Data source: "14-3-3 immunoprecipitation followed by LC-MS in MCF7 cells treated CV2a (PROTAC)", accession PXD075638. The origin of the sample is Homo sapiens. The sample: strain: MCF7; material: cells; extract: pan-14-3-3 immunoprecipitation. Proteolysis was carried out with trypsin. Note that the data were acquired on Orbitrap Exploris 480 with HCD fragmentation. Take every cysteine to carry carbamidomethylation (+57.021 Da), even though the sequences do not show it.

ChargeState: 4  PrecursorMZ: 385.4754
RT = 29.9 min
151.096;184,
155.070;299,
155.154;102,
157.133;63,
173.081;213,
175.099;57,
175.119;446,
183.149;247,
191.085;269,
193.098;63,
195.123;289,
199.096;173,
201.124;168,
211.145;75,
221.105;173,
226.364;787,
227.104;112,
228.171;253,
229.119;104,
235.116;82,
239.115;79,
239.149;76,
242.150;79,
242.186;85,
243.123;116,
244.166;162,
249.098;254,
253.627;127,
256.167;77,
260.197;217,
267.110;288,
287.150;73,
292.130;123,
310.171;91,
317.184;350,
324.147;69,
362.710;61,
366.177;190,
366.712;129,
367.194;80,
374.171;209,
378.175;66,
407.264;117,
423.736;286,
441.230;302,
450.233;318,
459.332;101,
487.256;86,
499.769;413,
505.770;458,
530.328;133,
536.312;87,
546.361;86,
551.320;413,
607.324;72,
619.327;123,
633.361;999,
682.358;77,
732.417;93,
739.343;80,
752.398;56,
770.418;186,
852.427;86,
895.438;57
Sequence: HRPDLINFSALKK
Reliability: 0.85
Precursor mass error: -0.3 ppm
Intensity explained: 9%
Bonds covered: 6 of 12
From protein: MICAL-like protein 2 (MICALL2, Q8IY33)
Position in protein: 43-55
Species: Homo sapiens
Observed mass: 1537.872 Da
Marked peaks: b4^2 253.627, b5^2 310.171, b6^2 366.712, b7^2 423.736, y4 459.332, y5 546.361, b5 619.327, b6 732.417